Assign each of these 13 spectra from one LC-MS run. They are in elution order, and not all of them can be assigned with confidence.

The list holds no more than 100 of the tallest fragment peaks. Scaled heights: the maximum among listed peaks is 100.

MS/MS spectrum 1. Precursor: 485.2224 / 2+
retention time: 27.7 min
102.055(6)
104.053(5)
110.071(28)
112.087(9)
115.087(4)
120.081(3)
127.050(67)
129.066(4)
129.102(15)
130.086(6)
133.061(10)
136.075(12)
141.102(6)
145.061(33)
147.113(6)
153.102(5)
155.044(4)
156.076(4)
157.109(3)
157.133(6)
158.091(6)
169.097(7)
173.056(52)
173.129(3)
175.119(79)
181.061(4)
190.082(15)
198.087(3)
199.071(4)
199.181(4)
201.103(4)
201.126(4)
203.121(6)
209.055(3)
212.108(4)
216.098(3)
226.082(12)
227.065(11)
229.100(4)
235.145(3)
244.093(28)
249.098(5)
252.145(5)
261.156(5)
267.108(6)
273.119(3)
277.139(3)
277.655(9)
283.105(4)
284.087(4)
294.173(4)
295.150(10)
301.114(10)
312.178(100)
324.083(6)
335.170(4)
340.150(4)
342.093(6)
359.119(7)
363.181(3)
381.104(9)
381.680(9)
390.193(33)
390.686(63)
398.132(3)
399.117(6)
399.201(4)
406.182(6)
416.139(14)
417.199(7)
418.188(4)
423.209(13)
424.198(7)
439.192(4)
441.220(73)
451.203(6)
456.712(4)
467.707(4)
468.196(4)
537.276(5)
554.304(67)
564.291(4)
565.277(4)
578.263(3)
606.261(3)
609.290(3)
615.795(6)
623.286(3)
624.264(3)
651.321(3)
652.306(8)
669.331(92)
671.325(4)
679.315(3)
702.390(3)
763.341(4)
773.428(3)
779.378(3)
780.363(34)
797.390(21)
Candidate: GDQDIEHR [0.99]
Formula: C38H60N14O16
Theoretical neutral mass: 968.4312 Da
Error: -1.0 ppm
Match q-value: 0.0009
Organism: Cupriavidus metallidurans
Measured neutral mass: 968.430 Da
Residues the ladder does not order: none
Annotation:
312.178: y2
669.331: y5
175.119: y1
441.220: y3
554.304: y4
390.686: y6-17^2+
173.056: b2
780.363: y6-17
390.193: y6-18^2+
145.061: a2
244.093: internal DQ
110.071: Imm-H
797.390: y6
416.139: b4
423.209: y3-18
301.114: b3
295.150: y2-17
277.655: y4^2+
112.087: Imm-R-17
652.306: y5-17
359.119: internal DQD
424.198: y3-17
102.055: Imm-E
399.117: b4-17
158.091: y1-17
267.108: internal EH
249.098: internal EH-18
537.276: y4-17
399.201: y6^2+
283.105: b3-18
155.044: b2-18
335.170: y5^2+
284.087: b3-17
456.712: y7^2+
779.378: y6-18
651.321: y5-18
273.119: a3
216.098: internal DQ-28
398.132: b4-18
157.109: y1-18

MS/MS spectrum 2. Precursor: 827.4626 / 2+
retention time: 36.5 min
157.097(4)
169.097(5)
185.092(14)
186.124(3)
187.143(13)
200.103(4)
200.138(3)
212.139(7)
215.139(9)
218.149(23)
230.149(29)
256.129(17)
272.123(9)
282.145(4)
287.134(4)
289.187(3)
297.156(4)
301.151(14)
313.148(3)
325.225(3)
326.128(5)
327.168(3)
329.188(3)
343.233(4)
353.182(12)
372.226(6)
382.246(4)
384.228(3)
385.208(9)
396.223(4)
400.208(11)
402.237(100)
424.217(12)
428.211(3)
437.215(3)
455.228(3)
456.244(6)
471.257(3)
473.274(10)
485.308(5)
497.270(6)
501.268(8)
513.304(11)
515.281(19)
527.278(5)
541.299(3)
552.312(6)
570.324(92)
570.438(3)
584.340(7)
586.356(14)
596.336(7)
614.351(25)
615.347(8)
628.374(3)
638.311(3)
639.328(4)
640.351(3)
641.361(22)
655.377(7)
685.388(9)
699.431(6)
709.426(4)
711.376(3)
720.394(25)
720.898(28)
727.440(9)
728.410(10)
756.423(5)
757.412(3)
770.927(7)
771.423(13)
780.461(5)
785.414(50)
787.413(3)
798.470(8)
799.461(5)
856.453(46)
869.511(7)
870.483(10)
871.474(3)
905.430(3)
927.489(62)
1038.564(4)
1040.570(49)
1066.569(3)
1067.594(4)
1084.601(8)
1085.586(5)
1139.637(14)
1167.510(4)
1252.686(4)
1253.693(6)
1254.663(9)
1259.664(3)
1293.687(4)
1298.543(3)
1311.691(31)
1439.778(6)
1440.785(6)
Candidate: ITKGDVLAAGSAPAP(ox)AAK [0.90]
Formula: C72H124N20O24
Theoretical neutral mass: 1652.9097 Da
Error: +0.6 ppm
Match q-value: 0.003
Organism: Cupriavidus metallidurans
Measured neutral mass: 1652.911 Da
Residues the ladder does not order: G10-S11, A17-K18
Annotation:
402.237: y4
570.324: y6
927.489: y11
785.414: y9
1040.570: y12
856.453: y10
1311.691: y15
230.149: internal TK
720.898: y16^2+ isotope
614.351: b6
720.394: y16^2+
218.149: y2
641.361: y7
515.281: b5
256.129: internal SAP
586.356: a6
1139.637: y13
301.151: internal KGD
185.092: internal AP(ox)
771.423: y17^2+ isotope
187.143: a2
353.182: internal APAP(ox)
424.217: internal PAP(ox)AA
473.274: y5
272.123: internal GDV
727.440: b7
215.139: b2
385.208: y4-17
1254.663: y14
798.470: b8
1084.601: b12
596.336: b6-18
869.511: b9
770.927: y17^2+
212.139: internal TK-18
1440.785: y16 isotope
1439.778: y16
497.270: b5-18
1253.693: b14 isotope
456.244: y5-17
169.097: internal AP
780.461: b8-18
1252.686: b14
709.426: b7-18
287.134: internal AAGS
343.233: b3
1293.687: y15-18
157.097: internal AP(ox)-28
200.103: internal AAG
282.145: internal PAP(ox)
382.246: b4-18
325.225: b3-18
200.138: y2-18
289.187: y3
711.376: y8-17
186.124: internal KG
313.148: internal GSAP
327.168: internal SAPA

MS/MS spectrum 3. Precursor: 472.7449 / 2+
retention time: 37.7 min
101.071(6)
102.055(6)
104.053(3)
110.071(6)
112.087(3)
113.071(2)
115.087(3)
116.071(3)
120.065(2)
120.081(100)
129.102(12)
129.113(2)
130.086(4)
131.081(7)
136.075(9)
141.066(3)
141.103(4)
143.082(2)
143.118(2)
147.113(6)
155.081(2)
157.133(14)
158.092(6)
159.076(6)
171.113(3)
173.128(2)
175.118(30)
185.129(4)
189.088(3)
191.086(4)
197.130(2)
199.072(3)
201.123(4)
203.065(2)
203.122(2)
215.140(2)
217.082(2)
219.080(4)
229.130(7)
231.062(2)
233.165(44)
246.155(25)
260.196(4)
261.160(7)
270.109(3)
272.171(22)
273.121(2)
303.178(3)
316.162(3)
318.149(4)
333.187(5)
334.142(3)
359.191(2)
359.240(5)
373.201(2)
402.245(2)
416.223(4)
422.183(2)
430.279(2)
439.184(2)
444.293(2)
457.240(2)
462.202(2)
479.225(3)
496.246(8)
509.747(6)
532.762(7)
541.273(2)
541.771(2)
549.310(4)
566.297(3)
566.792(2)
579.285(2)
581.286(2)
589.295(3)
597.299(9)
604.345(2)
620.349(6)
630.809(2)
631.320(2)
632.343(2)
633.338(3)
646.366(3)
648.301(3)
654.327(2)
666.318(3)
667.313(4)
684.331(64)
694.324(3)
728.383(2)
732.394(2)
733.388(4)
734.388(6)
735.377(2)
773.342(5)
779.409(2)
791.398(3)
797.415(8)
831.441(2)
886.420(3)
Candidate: FLSTYSAR [0.99]
Formula: C43H65N11O13
Theoretical neutral mass: 943.4763 Da
Error: -1.1 ppm
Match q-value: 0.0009
Organism: Cupriavidus metallidurans
Measured neutral mass: 943.475 Da
Residues the ladder does not order: none
Annotation:
120.081: Imm-F
684.331: y6
233.165: a2
175.118: y1
246.155: y2
597.299: y5
136.075: Imm-Y
797.415: y7
496.246: y4
131.081: internal SA-28
229.130: y2-17
261.160: b2
158.092: y1-17
159.076: internal SA
333.187: y3
201.123: internal LS
316.162: y3-17
189.088: internal ST
141.066: internal SA-18
112.087: Imm-R-17
666.318: y6-18
479.225: y4-17
779.409: y7-18
173.128: internal LS-28
579.285: y5-18
439.184: internal STYS
129.113: Imm-R

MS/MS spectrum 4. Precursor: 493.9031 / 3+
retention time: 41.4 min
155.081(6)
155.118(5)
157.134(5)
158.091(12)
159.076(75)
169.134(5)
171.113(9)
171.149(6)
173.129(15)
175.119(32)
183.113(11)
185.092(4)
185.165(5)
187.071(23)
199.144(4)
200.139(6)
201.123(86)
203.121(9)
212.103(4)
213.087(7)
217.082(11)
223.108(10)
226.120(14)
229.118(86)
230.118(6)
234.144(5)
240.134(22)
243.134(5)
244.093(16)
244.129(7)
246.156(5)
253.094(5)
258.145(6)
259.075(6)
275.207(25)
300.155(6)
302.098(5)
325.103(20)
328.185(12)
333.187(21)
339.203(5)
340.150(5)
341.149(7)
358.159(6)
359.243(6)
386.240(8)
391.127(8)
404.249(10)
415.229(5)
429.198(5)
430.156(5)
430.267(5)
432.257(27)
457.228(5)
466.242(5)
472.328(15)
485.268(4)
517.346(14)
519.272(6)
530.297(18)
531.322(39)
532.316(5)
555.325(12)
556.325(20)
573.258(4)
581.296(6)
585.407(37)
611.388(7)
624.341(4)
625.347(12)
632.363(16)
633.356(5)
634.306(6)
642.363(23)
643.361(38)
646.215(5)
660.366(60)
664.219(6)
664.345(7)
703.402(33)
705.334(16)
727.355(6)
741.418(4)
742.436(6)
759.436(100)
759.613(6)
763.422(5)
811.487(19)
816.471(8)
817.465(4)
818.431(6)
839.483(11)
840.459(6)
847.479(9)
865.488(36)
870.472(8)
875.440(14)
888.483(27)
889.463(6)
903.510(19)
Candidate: N(deam)ADQM(ox)SLADIEKK [0.85]
Formula: C60H102N16O25S
Theoretical neutral mass: 1478.6923 Da
Error: -3.2 ppm
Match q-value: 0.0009
Organism: Cupriavidus metallidurans
Measured neutral mass: 1478.687 Da
Residues the ladder does not order: N1-A2, D9-I10
Annotation:
159.076: a2
703.402: y6
275.207: y2
187.071: b2
903.510: y8
632.363: y5
404.249: y3
386.240: y3-18
816.471: y7
664.219: b6
581.296: y10-17^2+
646.215: b6-18
302.098: b3
430.156: b4

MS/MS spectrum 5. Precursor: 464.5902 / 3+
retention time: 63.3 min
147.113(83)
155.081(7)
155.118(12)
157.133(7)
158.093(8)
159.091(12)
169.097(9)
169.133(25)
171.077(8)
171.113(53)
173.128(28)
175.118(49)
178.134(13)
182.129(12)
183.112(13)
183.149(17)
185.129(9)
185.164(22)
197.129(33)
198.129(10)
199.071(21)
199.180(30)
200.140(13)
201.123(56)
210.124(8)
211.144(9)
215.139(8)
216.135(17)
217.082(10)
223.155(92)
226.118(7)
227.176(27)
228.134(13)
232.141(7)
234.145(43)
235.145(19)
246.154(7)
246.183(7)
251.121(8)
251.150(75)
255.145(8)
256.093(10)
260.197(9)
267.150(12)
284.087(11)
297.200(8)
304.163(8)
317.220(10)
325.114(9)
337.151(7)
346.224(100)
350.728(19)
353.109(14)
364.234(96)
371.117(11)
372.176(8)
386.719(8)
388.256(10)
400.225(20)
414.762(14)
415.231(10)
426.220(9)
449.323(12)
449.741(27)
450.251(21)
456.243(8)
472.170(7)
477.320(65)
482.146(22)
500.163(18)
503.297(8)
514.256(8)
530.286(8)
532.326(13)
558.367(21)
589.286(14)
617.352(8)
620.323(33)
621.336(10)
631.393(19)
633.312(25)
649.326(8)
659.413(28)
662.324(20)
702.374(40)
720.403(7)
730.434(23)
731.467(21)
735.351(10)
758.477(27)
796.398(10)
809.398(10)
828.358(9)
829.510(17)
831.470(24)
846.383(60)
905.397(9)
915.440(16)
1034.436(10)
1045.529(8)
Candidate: HILLPT(-h2o)DGSELSK [0.85]
Formula: C62H102N16O20
Theoretical neutral mass: 1390.7456 Da
Error: +2.3 ppm
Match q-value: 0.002
Organism: Cupriavidus metallidurans
Measured neutral mass: 1390.749 Da
Residues the ladder does not order: H1-I2, P5-T6, S9-E10
Annotation:
346.224: b3-18
364.234: b3
223.155: a2
147.113: y1
251.150: b2
477.320: b4
234.145: y2
620.323: y6
449.741: b9-18^2+
216.135: y2-18
915.440: y9
449.323: a4
735.351: y7
415.231: b8^2+
256.093: internal T(-h2o)DG
1045.529: b10
386.719: b7^2+

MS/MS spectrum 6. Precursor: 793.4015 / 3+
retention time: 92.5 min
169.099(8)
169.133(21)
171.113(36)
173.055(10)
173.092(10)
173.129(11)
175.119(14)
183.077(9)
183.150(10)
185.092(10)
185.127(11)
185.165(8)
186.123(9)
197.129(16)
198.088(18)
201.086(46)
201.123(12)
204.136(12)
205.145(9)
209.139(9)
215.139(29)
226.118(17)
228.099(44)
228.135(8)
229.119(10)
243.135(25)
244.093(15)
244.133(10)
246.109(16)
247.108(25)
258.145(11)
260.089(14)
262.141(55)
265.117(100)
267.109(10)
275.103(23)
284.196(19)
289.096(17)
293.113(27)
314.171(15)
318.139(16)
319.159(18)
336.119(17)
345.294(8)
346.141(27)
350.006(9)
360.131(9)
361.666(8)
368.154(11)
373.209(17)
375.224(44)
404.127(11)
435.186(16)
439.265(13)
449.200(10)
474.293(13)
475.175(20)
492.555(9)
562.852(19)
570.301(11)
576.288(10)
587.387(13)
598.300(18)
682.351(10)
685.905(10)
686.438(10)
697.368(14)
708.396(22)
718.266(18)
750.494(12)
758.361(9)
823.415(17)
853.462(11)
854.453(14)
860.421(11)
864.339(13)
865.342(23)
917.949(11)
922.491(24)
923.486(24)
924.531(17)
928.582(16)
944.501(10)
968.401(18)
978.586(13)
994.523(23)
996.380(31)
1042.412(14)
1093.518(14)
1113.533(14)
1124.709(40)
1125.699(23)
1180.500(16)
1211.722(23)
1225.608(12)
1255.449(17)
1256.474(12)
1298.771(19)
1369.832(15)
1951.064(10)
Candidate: EYAELDC(cam)QASSPVGK(cam)VLVIDK [0.75]
Measured neutral mass: 2377.183 Da
Annotation:
265.117: a2
262.141: y2
228.099: internal ASS-18
375.224: y3
1124.709: y10
346.141: b3-18
293.113: b2
275.103: b2-18
1211.722: y11
475.175: b4-18
562.852: y10^2+
1298.771: y12
246.109: internal ASS
928.582: y8
314.171: internal AEL
1369.832: y13
474.293: y4
439.265: internal PVGK(cam)
587.387: y5
404.127: internal DC(cam)Q
686.438: y6
244.133: y2-18
360.131: internal C(cam)QA

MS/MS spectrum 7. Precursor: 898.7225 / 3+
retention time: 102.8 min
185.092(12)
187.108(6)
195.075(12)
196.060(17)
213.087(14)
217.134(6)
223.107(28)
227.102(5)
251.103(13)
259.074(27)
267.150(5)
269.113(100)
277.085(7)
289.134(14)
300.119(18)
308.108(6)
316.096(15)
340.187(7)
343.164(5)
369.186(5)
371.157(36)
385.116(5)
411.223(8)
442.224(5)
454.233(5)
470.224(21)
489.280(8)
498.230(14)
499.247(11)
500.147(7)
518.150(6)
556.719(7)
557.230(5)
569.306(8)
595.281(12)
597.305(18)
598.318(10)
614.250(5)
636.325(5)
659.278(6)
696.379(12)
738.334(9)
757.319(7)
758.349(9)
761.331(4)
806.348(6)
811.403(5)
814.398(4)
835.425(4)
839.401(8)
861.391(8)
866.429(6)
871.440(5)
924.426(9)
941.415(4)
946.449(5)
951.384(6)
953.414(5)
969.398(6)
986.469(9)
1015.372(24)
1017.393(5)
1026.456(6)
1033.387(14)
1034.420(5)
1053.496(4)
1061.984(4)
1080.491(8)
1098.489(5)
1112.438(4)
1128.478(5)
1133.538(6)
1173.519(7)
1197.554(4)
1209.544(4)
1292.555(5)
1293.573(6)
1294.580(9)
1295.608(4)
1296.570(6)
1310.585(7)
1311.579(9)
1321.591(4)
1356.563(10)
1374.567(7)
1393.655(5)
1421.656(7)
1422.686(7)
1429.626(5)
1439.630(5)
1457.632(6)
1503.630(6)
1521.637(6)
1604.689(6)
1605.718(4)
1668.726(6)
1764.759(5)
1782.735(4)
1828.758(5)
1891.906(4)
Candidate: EM(ox)GSDPDREPPFFFC(cam)KPSDAVSY [0.90]
Formula: C119H168N28O40S2
Theoretical neutral mass: 2693.1414 Da
Error: +1.6 ppm
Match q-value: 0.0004
Organism: Cupriavidus metallidurans
Measured neutral mass: 2693.146 Da
Residues the ladder does not order: E1-M2, G3-E9, P17-D19, A20-V21, S22-Y23
Annotation:
269.113: y2
371.157: internal PSDA
259.074: b2-18
1015.372: b9-18
470.224: internal PSDAV
300.119: internal SDP
316.096: b3-18
1033.387: b9
213.087: b2-64
498.230: internal PDRE
251.103: y2-18
1356.563: b12-18
738.334: y7
1374.567: b12
277.085: b2
556.719: b10-18^2+
1173.519: y10
518.150: b5-18
866.429: y8
1668.726: b14
1521.637: b13
969.398: b9-64
1026.456: y9
1457.632: b13-64
1503.630: b13-18
1828.758: b15
1128.478: b19^2+
614.250: b11^2+
636.325: internal PPFFF
369.186: internal PDR
1112.438: b10-18
1209.544: y21^2+
761.331: b13^2+

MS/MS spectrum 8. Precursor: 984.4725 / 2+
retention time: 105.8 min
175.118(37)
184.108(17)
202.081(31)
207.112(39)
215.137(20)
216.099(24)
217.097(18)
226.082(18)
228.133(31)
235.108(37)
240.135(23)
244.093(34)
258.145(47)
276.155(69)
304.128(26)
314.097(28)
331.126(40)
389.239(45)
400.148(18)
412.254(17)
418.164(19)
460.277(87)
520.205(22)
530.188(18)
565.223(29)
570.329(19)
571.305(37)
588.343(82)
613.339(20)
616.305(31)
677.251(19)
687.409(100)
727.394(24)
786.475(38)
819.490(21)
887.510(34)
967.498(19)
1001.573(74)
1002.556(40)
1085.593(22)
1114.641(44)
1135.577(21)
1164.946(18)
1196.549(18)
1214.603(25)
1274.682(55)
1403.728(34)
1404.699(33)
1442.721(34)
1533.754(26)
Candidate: FSSNEEC(cam)LNTVVQAIEK [0.99]
Formula: C83H134N22O31S
Theoretical neutral mass: 1966.9306 Da
Error: -0.1 ppm
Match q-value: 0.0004
Organism: Cupriavidus metallidurans
Measured neutral mass: 1966.930 Da
Residues the ladder does not order: F1-S2, S3-E5, E16-K17
Annotation:
687.409: y6
460.277: y4
588.343: y5
1001.573: y9
276.155: y2
1274.682: y11
258.145: y2-18
389.239: y3
1114.641: y10
331.126: internal SNE
207.112: a2
786.475: y7
235.108: b2
571.305: y5-17
244.093: internal NE
1403.728: y12
887.510: y8
202.081: internal SN
228.133: internal LN
565.223: b5
304.128: b3-18
216.099: internal NT
418.164: b4-18
677.251: b6-17
570.329: y5-18
217.097: b2-18
226.082: internal NE-18
412.254: internal VQAI

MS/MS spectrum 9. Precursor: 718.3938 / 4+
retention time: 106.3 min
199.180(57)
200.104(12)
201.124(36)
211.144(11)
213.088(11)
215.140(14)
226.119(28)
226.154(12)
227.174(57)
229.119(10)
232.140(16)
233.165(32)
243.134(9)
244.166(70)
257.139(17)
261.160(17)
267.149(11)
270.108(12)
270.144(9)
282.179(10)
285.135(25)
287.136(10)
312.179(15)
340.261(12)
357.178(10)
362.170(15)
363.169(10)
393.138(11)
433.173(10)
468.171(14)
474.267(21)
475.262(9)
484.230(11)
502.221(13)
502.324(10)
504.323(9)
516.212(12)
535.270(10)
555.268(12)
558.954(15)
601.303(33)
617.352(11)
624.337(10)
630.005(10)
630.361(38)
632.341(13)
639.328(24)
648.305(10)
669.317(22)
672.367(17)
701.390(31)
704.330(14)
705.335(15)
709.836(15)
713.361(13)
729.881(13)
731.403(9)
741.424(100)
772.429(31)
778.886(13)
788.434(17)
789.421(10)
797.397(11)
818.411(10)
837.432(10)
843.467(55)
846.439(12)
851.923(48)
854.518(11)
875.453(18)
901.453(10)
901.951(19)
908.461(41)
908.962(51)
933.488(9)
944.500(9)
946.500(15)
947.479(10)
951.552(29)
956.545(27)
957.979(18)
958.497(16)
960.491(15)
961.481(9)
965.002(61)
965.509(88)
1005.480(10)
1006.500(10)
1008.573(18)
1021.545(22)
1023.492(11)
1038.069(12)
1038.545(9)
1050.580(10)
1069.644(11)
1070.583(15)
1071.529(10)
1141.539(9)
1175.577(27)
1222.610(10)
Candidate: HFAQANKPIAAVC(cam)HGAQLLAAAGVLEGR [0.90]
Formula: C126H204N40O35S
Theoretical neutral mass: 2869.5133 Da
Error: +11.4 ppm
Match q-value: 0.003
Organism: Cupriavidus metallidurans
Measured neutral mass: 2869.546 Da
Residues the ladder does not order: H1-F2, A3-Q4, P8-A16, G23-V24, L25-E26, G27-R28
Annotation:
843.467: y9
630.361: y6
601.303: b17^3+
772.429: y8
701.390: y7
956.545: y10
285.135: b2
669.317: b6
474.267: y4
901.951: b17^2+ isotope
957.979: b18^2+
257.139: a2
232.140: y2
555.268: b5
200.104: internal AAG
484.230: b4
1069.644: y11
797.397: b7
282.179: internal PIA
901.453: b17^2+
837.432: b16^2+

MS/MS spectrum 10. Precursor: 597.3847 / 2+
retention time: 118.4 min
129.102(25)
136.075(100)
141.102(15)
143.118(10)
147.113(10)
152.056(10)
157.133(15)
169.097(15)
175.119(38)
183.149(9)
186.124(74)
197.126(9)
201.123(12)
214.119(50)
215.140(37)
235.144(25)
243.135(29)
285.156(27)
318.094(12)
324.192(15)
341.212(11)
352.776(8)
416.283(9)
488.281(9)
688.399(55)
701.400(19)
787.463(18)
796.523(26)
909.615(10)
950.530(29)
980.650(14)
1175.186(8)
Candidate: NVAIGPILLGVK [0.90]
Formula: C56H100N14O14
Theoretical neutral mass: 1192.7543 Da
Error: +0.4 ppm
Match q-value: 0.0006
Organism: Cupriavidus metallidurans
Measured neutral mass: 1192.755 Da
Residues the ladder does not order: N1-V2, G5-L8, L9-V11
Annotation:
186.124: a2
214.119: b2
285.156: b3
796.523: y8
129.102: y1-18
980.650: y10
909.615: y9
147.113: y1
416.283: y4

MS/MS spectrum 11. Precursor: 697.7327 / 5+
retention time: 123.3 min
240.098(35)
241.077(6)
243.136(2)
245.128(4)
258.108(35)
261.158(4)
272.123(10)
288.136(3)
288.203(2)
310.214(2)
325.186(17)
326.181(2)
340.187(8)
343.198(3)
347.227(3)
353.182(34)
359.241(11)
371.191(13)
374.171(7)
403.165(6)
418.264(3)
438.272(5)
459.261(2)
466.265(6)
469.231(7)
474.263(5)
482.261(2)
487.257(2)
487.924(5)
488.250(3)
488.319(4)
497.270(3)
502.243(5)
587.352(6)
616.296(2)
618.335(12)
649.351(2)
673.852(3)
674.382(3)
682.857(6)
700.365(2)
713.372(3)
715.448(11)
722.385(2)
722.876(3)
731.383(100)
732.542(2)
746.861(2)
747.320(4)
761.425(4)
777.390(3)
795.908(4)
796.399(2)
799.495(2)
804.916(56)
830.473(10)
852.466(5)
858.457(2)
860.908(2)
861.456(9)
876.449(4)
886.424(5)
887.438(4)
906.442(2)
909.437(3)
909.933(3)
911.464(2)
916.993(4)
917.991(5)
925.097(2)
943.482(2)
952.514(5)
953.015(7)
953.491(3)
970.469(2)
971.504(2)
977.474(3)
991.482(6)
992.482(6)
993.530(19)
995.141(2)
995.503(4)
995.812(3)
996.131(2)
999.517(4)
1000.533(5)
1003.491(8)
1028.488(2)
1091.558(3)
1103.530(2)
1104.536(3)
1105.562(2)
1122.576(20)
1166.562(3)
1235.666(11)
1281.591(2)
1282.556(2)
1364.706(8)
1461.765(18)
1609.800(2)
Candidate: MGVDVPLVGDFHYN(deam)GHTLLHDYPEC(cam)AQALSK [0.75]
Measured neutral mass: 3483.627 Da
Annotation:
1003.491: y9
403.165: b4
502.243: y9^2+
288.136: b3
777.390: y7
418.264: y4
977.474: b18^2+
347.227: y3
1166.562: y10
995.141: y26^3+
1281.591: y11
906.442: y8
925.097: y24^3+
970.469: y17^2+

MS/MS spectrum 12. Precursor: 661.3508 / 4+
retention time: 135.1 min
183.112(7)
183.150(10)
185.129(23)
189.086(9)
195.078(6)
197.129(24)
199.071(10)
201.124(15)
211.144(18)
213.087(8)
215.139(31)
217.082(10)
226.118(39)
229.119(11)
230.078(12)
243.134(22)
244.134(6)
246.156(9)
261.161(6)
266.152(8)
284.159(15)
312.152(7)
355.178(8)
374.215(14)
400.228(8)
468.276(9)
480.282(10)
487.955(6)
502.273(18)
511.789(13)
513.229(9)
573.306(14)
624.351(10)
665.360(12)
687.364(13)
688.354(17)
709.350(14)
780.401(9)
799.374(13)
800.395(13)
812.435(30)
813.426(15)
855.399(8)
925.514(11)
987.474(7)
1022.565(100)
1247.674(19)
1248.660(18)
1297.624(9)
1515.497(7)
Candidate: LAPVSPVNDAVESNPQPLFEYVVR with an M+2 precursor [0.90]
Formula: C120H186N30O37
Theoretical neutral mass: 2639.3595 Da
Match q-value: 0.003
Organism: Cupriavidus metallidurans
Measured neutral mass: 2641.374 Da (M+2 peak)
Residues the ladder does not order: L1-A2, P3-S5, P6-N14, P15-Q16, E20-R24
Annotation:
1022.565: y8
812.435: y6
185.129: b2
1247.674: y10
284.159: internal PVS
511.789: y8^2+
665.360: y5
925.514: y7
624.351: y10^2+
480.282: internal PVSPV
780.401: y13-18^2+
468.276: b5
266.152: internal PVS-18

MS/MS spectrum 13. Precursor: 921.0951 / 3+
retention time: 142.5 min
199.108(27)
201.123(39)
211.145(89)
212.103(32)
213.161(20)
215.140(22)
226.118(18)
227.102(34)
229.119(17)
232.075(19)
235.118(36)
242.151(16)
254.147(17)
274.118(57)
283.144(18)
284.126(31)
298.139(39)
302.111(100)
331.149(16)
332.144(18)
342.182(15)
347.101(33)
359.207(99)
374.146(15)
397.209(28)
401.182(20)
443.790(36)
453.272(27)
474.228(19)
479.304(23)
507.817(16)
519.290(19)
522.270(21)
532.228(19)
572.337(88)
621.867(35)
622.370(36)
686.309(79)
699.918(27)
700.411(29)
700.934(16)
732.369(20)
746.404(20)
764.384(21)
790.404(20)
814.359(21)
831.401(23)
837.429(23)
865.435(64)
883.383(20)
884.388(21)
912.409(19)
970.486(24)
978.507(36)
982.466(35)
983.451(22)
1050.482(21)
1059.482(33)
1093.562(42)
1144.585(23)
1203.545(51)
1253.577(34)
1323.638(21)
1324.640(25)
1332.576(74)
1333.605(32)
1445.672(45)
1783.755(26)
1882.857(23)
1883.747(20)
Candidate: N(deam)WVMIPHVTNC(cam)DEADITELEAFR [0.90]
Formula: C120H181N31O40S2
Theoretical neutral mass: 2760.2524 Da
Error: +4.0 ppm
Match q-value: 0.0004
Organism: Cupriavidus metallidurans
Measured neutral mass: 2760.263 Da
Residues the ladder does not order: I5-H7, V8-A14, E18-L19, E20-R23
Annotation:
302.111: b2
865.435: y7
274.118: a2
1093.562: y9
978.507: y8
1783.755: b15
1882.857: y16
1050.482: y18-17^2+
764.384: y6
522.270: y4
1323.638: y22^2+
883.383: b15-18^2+
401.182: b3
532.228: b4

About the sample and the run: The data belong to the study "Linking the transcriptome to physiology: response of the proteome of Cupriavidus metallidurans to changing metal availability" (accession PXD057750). The sample comes from Cupriavidus metallidurans CH34. Cupriavidus metallidurans CH34 and its plasmid-free derivative AE104 were challenged with a toxic metal mix or starved of metals with EDTA and compared with untreated controls. Label-free bottom-up proteomics measured the proteome changes after 3 hours (1.5 cell duplications), in soluble and membrane fractions. Conditions of this sample: medium: Tris-buffered mineral salt medium with sodium gluconate. The digest was prepared with trypsin. MS2 spectra: HCD, acquired on Orbitrap Exploris 480.